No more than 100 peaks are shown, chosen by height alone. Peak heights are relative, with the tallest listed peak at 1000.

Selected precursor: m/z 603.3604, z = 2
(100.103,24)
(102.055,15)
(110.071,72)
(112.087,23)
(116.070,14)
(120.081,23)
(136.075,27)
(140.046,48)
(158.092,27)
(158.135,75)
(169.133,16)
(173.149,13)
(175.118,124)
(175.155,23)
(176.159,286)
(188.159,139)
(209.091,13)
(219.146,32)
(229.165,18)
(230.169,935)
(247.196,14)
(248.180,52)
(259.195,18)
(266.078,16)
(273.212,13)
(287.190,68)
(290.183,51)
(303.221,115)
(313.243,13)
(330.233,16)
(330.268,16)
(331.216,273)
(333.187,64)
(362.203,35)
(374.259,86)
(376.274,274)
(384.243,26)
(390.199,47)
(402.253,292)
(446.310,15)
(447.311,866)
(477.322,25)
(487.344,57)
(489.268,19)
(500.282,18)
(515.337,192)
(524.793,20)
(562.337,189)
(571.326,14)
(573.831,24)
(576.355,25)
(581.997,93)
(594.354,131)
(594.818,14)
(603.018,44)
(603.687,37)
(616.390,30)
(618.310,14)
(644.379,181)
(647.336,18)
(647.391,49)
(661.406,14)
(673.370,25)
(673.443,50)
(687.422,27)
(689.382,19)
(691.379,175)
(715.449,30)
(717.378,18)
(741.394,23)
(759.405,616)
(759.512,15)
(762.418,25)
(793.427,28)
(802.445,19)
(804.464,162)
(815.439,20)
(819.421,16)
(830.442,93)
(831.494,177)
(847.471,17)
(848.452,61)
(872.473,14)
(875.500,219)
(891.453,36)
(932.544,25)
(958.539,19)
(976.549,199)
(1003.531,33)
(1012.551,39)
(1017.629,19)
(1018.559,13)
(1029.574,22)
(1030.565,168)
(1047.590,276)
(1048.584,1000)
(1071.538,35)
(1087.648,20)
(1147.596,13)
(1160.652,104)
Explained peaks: 376.274 is y1, 447.311 is y2, 562.337 is y3, 691.379 is y4, 804.464 is y5, 875.500 is y6, 331.216 is b1, 402.253 is b2, 515.337 is b3, 644.379 is b4, 759.405 is b5, 830.442 is b6, 673.370 is y4-H2O, 384.243 is b2-H2O, 741.394 is b5-H2O, 303.221 is a1, 374.259 is a2, 487.344 is a3, 802.445 is a6, 594.354 is p-H2O++, 102.055 is immonium E, 230.169 is whole tag
First choice: [TMT6plex]-TALEDAK[TMT6plex] 99%
Modifications: a TMT 6/10/11-plex tag on the N-terminus and a TMT 6/10/11-plex tag on K7 | Molecular formula: C47[13C]8H94N10[15N]2O17 | Theoretical neutral mass: 1204.7069 Da | Precursor mass error: -0.5 ppm | Measured neutral mass: 1204.706 Da | Stretches of unproven order: none

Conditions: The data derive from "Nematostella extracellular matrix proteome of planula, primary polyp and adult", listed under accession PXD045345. The material is from Nematostella vectensis. Recorded for this sample: material: decellularized mesoglea (extracellular matrix). The peptides result from digestion with trypsin. What were the spectra measured on? Q Exactive.